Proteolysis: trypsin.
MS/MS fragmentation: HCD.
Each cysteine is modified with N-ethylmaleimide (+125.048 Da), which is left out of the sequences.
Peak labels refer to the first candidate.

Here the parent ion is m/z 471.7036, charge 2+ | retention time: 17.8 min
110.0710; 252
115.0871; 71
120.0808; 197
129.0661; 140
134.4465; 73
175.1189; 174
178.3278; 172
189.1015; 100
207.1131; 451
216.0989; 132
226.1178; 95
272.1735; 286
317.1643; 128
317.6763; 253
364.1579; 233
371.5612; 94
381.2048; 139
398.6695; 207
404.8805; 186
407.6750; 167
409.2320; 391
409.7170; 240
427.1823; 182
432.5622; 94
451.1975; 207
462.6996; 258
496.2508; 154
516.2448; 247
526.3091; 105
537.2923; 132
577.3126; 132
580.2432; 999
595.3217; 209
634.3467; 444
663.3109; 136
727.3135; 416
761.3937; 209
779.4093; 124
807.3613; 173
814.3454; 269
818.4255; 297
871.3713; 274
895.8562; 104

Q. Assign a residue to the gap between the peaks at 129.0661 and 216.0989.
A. Measured gap 87.0328 versus residue mass 87.0320: a match to serine (S).

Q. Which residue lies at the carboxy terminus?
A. R, that is, arginine.

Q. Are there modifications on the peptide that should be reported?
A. Yes, specifically oxidation on M6.

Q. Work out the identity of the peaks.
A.
175.1189	y1 +R
451.1975	y3 +M[+15.9949]E
580.2432	y4 +E
727.3135	y5 +F
364.1579	y5^2+
814.3454	y6 +S
407.6750	y6^2+
871.3713	y7 +G
129.0661	b2 +AG
216.0989	b3 +S
516.2448	y4-CH4SO
663.3109	y5-CH4SO
398.6695	y6-H2O^2+
807.3613	y7-CH4SO
427.1823	y7-H2O^2+
462.6996	parent-H2O^2+
120.0808	imm F

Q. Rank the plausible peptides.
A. AGSFEM[+15.9949]ER (prob. 0.98)
Probable co-eluting peptide: VTAHSVPSPQHPR, charge 3, m/z 471.58; its peaks: y2 272.1735, y3 409.2320, b5 496.2508, y4 537.2923, b6 595.3217, y5 634.3467, b8 779.4093, y7 818.4255